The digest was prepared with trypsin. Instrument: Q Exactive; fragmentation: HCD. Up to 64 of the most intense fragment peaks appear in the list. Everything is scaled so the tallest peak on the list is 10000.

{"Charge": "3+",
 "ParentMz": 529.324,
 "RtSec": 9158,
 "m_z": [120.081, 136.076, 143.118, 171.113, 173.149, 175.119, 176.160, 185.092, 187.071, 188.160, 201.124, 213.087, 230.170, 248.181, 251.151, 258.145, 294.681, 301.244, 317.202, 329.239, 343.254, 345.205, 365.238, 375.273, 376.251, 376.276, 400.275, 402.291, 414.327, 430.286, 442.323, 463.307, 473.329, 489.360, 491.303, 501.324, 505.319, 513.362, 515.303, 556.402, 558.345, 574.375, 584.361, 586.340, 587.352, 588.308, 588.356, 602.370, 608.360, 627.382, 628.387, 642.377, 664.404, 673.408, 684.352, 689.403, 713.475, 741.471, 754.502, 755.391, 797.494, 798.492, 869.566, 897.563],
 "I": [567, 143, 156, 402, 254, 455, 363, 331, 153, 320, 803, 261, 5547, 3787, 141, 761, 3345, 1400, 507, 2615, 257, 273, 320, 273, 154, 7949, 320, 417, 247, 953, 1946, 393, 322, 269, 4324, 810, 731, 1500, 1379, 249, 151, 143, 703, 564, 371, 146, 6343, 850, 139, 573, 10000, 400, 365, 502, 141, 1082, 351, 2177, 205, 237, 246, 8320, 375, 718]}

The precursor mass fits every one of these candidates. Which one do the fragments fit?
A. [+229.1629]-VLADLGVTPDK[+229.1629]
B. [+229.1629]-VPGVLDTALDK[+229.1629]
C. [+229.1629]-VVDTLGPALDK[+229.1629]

Option A: [+229.1629]-VLADLGVTPDK[+229.1629]. Matched b and y ion counts: 13 for A, 3 for B and 3 for C.

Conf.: 0.99
Peak assignments: LG-CO internal = 143.118 | LG internal = 171.113 | PD-CO internal = 185.092 | AD internal = 187.071 | VT internal = 201.124 | PD internal = 213.087 | intact tag = 230.170 | GVT internal = 258.145 | y3²⁺ = 294.681 | a1 = 301.244 | b1 = 329.239 | y4²⁺ = 345.205 | y1 = 376.276 | a2 = 414.327 | b2 = 442.323 | y2 = 491.303 | b3 = 513.362 | y3 = 588.356 | b4 = 628.387 | y4 = 689.403 | a5 = 713.475 | b5 = 741.471 | b6 = 798.492 | a7 = 869.566 | b7 = 897.563